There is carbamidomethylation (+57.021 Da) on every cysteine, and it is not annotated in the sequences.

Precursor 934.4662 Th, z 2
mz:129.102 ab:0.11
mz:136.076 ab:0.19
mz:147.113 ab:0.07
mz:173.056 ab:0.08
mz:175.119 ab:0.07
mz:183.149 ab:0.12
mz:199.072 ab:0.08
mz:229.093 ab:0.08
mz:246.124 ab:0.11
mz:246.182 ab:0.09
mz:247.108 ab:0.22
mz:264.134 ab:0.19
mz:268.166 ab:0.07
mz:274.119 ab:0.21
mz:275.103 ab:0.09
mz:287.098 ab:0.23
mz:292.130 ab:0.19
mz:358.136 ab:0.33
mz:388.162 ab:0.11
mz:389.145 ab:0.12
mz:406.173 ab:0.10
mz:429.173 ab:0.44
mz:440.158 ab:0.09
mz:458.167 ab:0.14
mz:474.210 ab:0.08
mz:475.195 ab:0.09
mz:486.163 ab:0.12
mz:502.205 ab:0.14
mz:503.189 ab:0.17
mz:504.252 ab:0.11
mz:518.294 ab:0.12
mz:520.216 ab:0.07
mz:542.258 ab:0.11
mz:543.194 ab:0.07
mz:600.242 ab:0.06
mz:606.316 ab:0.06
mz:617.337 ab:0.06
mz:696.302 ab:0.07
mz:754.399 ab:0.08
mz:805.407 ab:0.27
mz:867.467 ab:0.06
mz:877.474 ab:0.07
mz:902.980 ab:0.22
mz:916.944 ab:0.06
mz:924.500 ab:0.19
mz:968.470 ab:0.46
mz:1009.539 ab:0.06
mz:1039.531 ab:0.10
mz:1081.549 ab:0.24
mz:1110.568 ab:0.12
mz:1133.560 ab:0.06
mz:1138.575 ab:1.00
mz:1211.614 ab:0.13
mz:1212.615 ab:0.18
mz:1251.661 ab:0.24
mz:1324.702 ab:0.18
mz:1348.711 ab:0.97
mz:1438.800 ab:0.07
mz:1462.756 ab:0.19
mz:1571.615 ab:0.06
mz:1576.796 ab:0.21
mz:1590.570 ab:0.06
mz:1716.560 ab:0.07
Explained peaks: y_4 518.294, y_7 +SAE 805.407, y_8 +Y 968.470, y_9 +L 1081.549, y_10 +G 1138.575, y_11 +I 1251.661, y_12 +P 1348.711, y_13 +N 1462.756, y_14 +N 1576.796, b_2 +QY 292.130, b_3 +N 406.173, b_4 +N 520.216, b_2-H2O 274.119, b_2-NH3 275.103, b_3-H2O 388.162, b_3-NH3 389.145, b_4-H2O 502.205, b_4-NH3 503.189, b_5-NH3 600.242, a_2 264.134, internal-NN 229.093, internal-PIG 268.166, Y immonium 136.076
Candidate: QYNNPIGLYSAETLRE (0.99)
Elemental formula: C82H126N22O28; Calculated monoisotopic mass: 1866.9112 Da; Protein's organism: Homo sapiens; Precursor neutral mass: 1866.918 Da; Stretches of unproven order: Q1-Y2, S10-E12, T13-E16

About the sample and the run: Organism: Homo sapiens. Experimental condition: clinical group: histologically normal; time: adult; material: heart; extract: basic reversed-phase peptide fractionation; method: basic reversed-phase fractionation, LTQ Orbitrap Elite; fraction: 08. How were the ions fragmented? By HCD.